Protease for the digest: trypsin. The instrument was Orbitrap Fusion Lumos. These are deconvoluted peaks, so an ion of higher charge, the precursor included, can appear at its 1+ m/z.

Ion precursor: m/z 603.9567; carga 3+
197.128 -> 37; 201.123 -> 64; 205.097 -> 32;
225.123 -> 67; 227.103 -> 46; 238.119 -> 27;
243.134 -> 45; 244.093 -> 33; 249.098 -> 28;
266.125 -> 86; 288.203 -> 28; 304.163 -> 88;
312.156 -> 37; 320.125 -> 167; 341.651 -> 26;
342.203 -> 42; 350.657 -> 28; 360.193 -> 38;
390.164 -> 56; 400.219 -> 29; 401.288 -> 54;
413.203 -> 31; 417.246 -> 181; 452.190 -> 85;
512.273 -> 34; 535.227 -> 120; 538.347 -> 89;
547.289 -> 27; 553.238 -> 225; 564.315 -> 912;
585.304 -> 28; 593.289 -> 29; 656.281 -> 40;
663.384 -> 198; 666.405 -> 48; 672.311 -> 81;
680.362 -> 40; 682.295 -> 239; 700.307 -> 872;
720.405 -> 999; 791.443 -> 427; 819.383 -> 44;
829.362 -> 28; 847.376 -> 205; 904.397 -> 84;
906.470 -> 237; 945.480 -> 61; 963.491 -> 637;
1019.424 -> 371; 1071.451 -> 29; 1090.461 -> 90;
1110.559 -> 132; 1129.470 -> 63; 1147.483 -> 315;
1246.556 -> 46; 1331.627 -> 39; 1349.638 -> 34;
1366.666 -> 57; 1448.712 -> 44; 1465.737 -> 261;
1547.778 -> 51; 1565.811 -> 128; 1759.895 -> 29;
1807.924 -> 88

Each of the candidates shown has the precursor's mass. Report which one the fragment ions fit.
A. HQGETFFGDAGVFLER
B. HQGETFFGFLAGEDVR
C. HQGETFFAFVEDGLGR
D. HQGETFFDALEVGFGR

Option A.

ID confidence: near certain, 99%
Ion assignments: y2 (304.163), y3 (417.246), y4 (564.315), y5 (663.384), y6 (720.405), y7 (791.443), y8 (906.470), y9 (963.491), y10 (1110.559), b2 (266.125), b4 (452.190), b5 (553.238), b6 (700.307), b6²⁺ (350.657), b7 (847.376), b8 (904.397), b9 (1019.424), b10 (1090.461), b11 (1147.483), b12 (1246.556), y3-NH3 (400.219), y4-NH3 (547.289), y9-H2O (945.480), b2-NH3 (249.098), b5-H2O (535.227), b6-H2O (682.295), b6-H2O²⁺ (341.651), b7-H2O (829.362), b11-H2O (1129.470), a6 (672.311), a7 (819.383), int(FG) (205.097), int(LE-H2O) (225.123), int(LE) (243.134), int(GDA) (244.093), int(FGD) (320.125)